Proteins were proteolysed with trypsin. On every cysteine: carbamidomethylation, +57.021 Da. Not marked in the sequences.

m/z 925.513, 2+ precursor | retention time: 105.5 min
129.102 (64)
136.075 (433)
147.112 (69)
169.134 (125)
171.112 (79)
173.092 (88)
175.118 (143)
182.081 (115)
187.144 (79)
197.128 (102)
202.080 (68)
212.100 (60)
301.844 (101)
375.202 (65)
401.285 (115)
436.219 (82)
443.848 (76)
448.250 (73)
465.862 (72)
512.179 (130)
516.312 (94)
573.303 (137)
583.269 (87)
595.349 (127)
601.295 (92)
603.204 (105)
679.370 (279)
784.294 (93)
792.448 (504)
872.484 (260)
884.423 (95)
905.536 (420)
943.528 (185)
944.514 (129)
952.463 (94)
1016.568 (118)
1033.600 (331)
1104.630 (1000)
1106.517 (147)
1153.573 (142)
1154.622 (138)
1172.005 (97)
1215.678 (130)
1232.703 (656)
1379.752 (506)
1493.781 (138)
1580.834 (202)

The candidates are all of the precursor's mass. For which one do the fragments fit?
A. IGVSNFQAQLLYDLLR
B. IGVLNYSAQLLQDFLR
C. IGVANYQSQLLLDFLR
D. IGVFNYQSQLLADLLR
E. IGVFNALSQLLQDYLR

A fits best. Matches among the b and y ions: 13 for A, 3 for B, 5 for C, 5 for D and 3 for E.

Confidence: very high
Fragment ions: 175.118: y1 | 401.285: y3 | 516.312: y4 | 679.370: y5 | 792.448: y6 | 905.536: y7 | 1033.600: y8 | 1104.630: y9 | 1232.703: y10 | 1379.752: y11 | 1493.781: y12 | 1580.834: y13 | 171.112: b2 | 1016.568: y8-17 | 1215.678: y10-17 | 601.295: b6-17 | 1154.622: b11-17 | 202.080: int SN | 136.075: immonium Y